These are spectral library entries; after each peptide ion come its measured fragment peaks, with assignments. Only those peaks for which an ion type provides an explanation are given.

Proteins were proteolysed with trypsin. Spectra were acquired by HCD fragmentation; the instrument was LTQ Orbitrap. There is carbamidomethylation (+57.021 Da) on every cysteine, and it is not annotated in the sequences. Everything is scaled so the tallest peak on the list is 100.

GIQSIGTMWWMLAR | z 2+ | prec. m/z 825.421
143.119/25.6 a2; 159.091/8.9 Imm-W; 171.113/19.0 b2; 175.119/14.5 y1; 185.128/10.5 internal-LA; 216.099/13.0 internal-QS; 246.157/14.0 y2; 368.194/20.9 b4-18; 386.204/10.7 b4; 676.373/16.7 y5
731.356/8.9 y12-18^2+; 862.445/16.8 y6; 993.484/9.9 y7; 1094.527/10.3 y8; 1151.547/100.0 y9; 1264.628/19.0 y10; 1351.661/24.3 y11; 1462.716/10.4 y12-17
Confidence: confident

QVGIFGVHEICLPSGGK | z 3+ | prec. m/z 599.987
120.081/100.0 Imm-F; 129.102/33.8 y1-18; 130.086/17.4 y1-17; 147.113/32.1 y1; 187.108/7.4 y2-17; 200.140/36.5 a2; 204.134/8.5 y2; 228.133/9.1 b2; 261.157/18.8 y3; 410.731/7.7 b8-18^2+
445.242/27.9 y5; 549.281/27.0 y10^2+; 558.323/9.4 y6; 584.322/7.8 b6-18; 594.313/16.1 parent-17^3+; 700.853/24.2 y13^2+; 701.353/26.1 y13^2+ iso1; 718.359/13.9 y7; 785.909/7.9 y15^2+; 831.435/22.1 y8
960.485/11.8 y9; 1097.534/15.3 y10
Confidence: confident

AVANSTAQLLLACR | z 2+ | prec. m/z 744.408
143.118/80.9 a2; 171.113/100.0 b2; 175.119/57.9 y1; 519.272/59.7 y4; 632.352/37.5 y5; 873.504/60.6 y7; 944.535/47.8 y8; 1045.576/51.0 y9; 1132.626/58.1 y10; 1246.649/64.2 y11
1317.702/47.3 y12
Confidence: confident